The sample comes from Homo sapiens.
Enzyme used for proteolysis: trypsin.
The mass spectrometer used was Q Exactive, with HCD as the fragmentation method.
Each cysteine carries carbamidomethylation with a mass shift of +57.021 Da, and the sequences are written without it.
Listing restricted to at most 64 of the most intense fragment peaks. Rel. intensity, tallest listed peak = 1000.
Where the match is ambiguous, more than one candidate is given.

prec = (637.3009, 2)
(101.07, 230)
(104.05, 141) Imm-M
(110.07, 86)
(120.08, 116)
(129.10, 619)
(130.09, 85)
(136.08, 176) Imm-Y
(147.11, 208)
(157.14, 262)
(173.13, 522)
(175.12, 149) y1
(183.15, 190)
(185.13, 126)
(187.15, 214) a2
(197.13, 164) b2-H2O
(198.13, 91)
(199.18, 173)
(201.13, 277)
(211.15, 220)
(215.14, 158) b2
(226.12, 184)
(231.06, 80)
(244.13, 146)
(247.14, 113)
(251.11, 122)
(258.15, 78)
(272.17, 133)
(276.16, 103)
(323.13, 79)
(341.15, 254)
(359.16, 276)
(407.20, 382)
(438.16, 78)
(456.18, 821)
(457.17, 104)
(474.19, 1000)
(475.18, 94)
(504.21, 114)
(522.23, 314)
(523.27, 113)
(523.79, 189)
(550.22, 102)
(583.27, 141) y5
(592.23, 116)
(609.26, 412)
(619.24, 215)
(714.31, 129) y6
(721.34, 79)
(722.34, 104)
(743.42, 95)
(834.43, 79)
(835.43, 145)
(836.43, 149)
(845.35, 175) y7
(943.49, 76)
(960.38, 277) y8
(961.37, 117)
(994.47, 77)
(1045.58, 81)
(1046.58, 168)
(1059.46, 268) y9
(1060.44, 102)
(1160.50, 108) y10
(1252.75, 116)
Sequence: ITVDMMYGGMR (confidence 0.99)
Modified residues: none | Formula: C53H88N14O16S3 | Precursor mass error: +16.3 ppm | Cleavages seen: 7 of 10 | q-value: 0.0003 | Organism: Homo sapiens | Neutral mass: 1272.587 Da | Order taken from the database: Y7-M10